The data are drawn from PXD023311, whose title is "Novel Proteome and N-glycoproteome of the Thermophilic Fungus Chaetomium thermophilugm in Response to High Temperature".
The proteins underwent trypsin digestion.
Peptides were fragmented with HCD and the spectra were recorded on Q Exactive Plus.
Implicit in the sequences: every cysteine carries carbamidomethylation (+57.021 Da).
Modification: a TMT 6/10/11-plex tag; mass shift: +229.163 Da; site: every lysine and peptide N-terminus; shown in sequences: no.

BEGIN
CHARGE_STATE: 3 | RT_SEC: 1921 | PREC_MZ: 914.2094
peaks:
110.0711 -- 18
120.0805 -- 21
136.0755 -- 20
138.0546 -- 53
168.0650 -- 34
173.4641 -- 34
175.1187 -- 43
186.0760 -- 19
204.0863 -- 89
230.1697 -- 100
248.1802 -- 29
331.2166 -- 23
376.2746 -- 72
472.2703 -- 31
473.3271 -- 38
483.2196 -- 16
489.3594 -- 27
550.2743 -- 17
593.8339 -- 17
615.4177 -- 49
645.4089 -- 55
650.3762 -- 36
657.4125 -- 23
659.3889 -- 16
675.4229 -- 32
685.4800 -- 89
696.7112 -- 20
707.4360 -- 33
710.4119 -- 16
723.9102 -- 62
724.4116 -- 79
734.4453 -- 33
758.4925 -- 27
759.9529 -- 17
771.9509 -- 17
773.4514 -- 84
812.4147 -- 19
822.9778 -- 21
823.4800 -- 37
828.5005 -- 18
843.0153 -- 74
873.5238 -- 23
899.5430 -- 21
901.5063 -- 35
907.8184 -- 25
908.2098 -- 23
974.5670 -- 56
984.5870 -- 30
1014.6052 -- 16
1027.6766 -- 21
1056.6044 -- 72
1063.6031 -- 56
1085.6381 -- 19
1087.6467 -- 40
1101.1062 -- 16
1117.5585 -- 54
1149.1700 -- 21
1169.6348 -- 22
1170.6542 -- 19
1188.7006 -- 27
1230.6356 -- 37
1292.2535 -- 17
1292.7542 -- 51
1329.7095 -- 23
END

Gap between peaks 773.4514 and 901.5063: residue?
The gap is 128.0549, which matches glutamine (Q), residue mass 128.0586.

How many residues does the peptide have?
Its length is 21 residues.

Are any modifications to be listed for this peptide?
Yes. Reportable: deamidation on N16.

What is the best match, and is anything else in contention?
* TLTLDQLALEKPTGAN[Deamidated]TLLLR [very strong]

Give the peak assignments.
y1 (175.1187) | y5 (615.4177) | y10 (1056.6044) | y11++ (707.4360) | y12++ (771.9509) | y13++ (828.5005) | y16++ (984.5870) | y19++ (1149.1700) | b1 (331.2166) | b5 (773.4514) | b6 (901.5063) | b7 (1014.6052) | b8 (1085.6381) | b11++ (843.0153) | b16++ (1063.6031) | b18++ (1170.6542) | a6 (873.5238) | prec-H2O+++ (908.2098) | tag ion (230.1697)

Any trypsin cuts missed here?
No.

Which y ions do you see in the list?
y1, y5, y10, y11, y12, y13, y16 and y19.

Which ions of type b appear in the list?
b1, b5, b6, b7, b8, b11, b16 and b18.

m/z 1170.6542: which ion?
The ion at m/z 1170.6542 is b18++, corresponding to the first 18 residues (TLTLDQLALEKPTGANTL), charge 2+.